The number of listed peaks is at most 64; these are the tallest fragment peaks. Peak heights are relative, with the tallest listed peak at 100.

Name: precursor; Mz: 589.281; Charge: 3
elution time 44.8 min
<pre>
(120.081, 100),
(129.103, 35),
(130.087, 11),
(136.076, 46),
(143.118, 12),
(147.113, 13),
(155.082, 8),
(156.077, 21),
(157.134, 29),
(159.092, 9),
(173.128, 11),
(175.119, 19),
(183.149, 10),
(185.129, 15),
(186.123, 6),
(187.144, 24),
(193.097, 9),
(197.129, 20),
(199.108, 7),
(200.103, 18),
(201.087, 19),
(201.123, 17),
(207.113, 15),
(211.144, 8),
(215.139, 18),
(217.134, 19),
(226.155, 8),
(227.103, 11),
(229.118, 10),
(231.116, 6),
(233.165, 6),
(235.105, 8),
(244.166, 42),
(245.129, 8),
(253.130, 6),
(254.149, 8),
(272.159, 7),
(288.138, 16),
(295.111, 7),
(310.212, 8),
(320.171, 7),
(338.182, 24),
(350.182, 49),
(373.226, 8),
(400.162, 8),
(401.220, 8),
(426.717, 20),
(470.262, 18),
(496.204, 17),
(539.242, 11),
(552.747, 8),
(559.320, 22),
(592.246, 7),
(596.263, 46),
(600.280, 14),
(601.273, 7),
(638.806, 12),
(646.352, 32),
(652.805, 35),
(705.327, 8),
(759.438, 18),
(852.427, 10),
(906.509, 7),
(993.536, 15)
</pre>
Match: SLHFDPQDHNLPFQA - 85%; something unlisted - 15%
Mods: none
Bond coverage: 6 of 14
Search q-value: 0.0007
Precursor neutral mass: 1764.821 Da
Cleavage: one end was not made by the enzyme
Order not fixed by the main ion series: S1-L2, F4-D5, P6-H9, P12-A15
Explained peaks: 120.081 (imm. F) | 596.263 (b10²⁺) | 652.805 (b11²⁺) | 338.182 (b3) | 201.087 (y2-NH3) | 200.103 (y2-H2O) | 201.123 (b2) | 600.280 (b5) | 539.242 (b9²⁺) | 173.128 (a2) | 705.327 (int PQDHNL) | 400.162 (int HFD) | 320.171 (b3-H2O) | 592.246 (int PQDHN)

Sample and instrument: Species: Mus musculus. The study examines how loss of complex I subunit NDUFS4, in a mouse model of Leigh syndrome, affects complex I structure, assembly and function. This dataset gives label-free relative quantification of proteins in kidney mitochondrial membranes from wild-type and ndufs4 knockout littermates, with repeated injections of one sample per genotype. Recorded for this sample: material: kidney mitochondrial membranes; genotype: wild type; health: healthy; time: age 4-5 weeks. Peptides were produced with trypsin as the protease. Fragmentation: HCD; instrument: Q Exactive HF.